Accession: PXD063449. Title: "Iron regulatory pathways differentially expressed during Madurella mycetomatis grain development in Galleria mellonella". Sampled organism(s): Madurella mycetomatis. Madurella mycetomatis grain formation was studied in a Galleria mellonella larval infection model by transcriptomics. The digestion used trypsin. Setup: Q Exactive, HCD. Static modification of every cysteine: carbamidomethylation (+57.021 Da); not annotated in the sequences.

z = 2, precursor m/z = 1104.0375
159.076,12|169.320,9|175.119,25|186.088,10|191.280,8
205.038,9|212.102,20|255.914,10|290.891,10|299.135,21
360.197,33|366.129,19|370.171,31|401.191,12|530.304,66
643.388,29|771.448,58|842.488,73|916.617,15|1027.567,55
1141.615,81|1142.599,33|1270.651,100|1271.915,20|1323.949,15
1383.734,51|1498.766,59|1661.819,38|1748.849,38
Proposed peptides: {"ASATGASYDIENGQAGALGLGQR": "99%"}
Modified residues: none; Calculated mass: 2206.0614 Da; Mass error: -0.4 ppm; Explained intensity: 83%; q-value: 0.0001; Protein's organism: Madurella mycetomatis; Residues the ladder does not order: A1-S2, A3-A6, G13-Q14, G16-A17, G19-L20, G21-Q22
Fragment annotation: b2+ at 159.08; y1+ at 175.12; int. GQ at 186.09; b3-H2O+ at 212.10; y3+ at 360.20; int. SYD at 366.13; b5-H2O+ at 370.17; y5+ at 530.30; y6+ at 643.39; y8+ at 771.45; y9+ at 842.49; y11+ at 1027.57; y12+ at 1141.62; y13+ at 1270.65; y14+ at 1383.73; y15+ at 1498.77; y16+ at 1661.82; y17+ at 1748.85